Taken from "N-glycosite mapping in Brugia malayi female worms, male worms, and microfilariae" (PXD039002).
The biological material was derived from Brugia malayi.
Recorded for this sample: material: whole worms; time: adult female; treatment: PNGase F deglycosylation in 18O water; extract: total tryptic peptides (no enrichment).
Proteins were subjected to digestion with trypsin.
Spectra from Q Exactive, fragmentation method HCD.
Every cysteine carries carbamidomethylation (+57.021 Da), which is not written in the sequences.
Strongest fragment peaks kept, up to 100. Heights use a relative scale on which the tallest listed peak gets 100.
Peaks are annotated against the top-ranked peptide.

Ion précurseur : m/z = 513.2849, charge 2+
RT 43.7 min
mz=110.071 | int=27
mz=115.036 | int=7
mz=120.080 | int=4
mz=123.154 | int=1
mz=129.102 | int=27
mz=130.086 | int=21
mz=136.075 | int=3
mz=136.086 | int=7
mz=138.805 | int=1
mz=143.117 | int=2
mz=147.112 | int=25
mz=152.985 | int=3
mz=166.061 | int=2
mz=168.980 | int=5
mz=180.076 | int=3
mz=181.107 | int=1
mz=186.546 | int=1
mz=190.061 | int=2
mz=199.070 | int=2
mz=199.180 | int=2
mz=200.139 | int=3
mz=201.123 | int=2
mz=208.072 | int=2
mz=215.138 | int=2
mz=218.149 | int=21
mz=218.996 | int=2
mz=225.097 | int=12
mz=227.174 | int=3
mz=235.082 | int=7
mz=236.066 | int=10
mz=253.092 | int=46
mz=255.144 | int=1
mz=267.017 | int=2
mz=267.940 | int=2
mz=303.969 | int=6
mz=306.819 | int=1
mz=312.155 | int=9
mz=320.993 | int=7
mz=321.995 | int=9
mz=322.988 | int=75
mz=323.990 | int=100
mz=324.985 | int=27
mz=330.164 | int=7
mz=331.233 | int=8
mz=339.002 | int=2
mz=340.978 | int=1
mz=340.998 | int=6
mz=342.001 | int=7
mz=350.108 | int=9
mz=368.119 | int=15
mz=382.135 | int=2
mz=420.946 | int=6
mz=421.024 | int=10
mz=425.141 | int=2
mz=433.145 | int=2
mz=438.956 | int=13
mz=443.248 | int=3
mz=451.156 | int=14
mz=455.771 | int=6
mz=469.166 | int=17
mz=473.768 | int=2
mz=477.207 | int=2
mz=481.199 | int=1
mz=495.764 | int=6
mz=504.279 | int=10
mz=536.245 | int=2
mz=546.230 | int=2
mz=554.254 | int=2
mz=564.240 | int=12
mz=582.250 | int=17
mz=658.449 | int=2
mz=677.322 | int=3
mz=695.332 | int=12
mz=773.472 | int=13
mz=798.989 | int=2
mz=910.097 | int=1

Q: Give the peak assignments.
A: b2 = 253.09; y1-H2O = 129.10; immonium H = 110.07; y1 = 147.11; y1-NH3 = 130.09; y2 = 218.15; b5 = 582.25; b4 = 469.17; b3 = 368.12; b4-H2O = 451.16; y7 = 773.47; b5-H2O = 564.24; a2 = 225.10; b6 = 695.33; prec-H2O^2+ = 504.28; int DTI-H2O = 312.16; b3-H2O = 350.11; y3 = 331.23; int DTI = 330.16; b2-H2O = 235.08; y8^2+ = 455.77; y2-H2O = 200.14; int IL = 227.17; b6-H2O = 677.32; int DTIL = 443.25; int IL-CO = 199.18; int TI = 215.14; a5 = 554.25; y6 = 658.45; y2-NH3 = 201.12

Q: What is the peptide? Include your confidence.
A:
1. DHDTILIAK | 99%

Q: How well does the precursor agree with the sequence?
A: -0.1 ppm, based on a calculated m/z of 513.2849.

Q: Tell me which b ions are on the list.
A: b2, b3, b4, b5 and b6.

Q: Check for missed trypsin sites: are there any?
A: Zero missed sites.

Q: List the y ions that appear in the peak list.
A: y1, y2, y3, y6, y7 and y8.